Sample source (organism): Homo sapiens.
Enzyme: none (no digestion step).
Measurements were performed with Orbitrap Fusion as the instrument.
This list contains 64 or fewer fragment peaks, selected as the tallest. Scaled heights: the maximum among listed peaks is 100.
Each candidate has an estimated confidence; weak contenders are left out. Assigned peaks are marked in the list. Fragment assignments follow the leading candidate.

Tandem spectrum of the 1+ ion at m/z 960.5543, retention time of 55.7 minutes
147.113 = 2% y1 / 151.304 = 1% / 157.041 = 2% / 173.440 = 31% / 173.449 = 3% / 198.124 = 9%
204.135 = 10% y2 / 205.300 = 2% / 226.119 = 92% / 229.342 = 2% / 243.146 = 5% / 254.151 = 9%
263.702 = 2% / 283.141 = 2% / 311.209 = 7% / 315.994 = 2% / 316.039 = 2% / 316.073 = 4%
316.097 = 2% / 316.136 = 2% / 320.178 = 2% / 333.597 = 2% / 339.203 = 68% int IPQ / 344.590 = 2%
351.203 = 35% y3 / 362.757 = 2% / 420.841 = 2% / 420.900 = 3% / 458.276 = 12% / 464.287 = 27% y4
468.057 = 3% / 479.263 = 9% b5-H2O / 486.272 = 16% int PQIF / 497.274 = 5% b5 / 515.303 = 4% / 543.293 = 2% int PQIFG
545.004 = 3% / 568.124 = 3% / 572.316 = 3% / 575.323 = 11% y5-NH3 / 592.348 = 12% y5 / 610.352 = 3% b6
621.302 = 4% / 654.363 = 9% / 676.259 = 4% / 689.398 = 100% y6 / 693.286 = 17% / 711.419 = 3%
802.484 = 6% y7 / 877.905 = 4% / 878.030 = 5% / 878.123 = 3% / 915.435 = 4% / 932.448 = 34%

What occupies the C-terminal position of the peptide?
Lysine (K).

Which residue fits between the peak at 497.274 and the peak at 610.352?
The spacing of 113.078 matches leucine or isoleucine (L/I), whose residue mass is 113.084.

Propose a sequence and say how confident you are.
GTIPQIFGK
Confidence: almost certain
Alternatives: -

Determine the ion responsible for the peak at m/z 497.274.
mz=497.274; ion=b5; description=the first 5 residues (GTIPQ), charge 1+